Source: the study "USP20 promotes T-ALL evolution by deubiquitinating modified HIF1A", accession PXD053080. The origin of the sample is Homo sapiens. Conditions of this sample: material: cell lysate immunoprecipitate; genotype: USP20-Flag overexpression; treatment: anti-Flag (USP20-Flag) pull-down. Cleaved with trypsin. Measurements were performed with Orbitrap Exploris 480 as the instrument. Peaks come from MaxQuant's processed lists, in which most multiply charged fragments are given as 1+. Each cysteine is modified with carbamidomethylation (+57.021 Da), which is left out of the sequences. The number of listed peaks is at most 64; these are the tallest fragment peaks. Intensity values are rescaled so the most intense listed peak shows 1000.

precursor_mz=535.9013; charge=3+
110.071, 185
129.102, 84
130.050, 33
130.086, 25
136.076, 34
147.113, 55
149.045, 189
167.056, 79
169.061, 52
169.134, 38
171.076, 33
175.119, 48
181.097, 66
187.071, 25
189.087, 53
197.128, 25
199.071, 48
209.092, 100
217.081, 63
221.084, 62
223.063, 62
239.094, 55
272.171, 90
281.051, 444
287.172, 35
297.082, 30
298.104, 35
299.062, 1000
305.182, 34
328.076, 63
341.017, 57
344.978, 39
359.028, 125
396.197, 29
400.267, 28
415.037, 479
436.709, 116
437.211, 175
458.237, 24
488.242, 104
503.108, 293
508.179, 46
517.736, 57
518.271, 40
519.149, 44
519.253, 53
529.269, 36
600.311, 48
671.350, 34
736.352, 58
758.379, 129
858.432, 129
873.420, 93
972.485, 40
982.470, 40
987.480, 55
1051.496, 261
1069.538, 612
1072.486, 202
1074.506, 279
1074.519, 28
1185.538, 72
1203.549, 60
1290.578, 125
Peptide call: EGESESEDDDLKPR, good
Formula: C63H100N18O31; Theoretical neutral mass: 1604.6802 Da; Intensity explained: 14%; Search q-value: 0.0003; Taxon: Homo sapiens; Observed mass: 1604.682 Da; Peptide ends: one end was not made by the enzyme; Order not fixed by the main ion series: E1-G2, D8-L11
Annotation: b_2-H2O = 169.061, y_1 = 175.119, b_2 = 187.071, y_2 = 272.171, b_3-H2O = 298.104, y_3 = 400.267, y_7 = 858.432, y_8 = 987.480, y_9 = 1074.506, y_10-H2O = 1185.538, y_10 = 1203.549, y_11 = 1290.578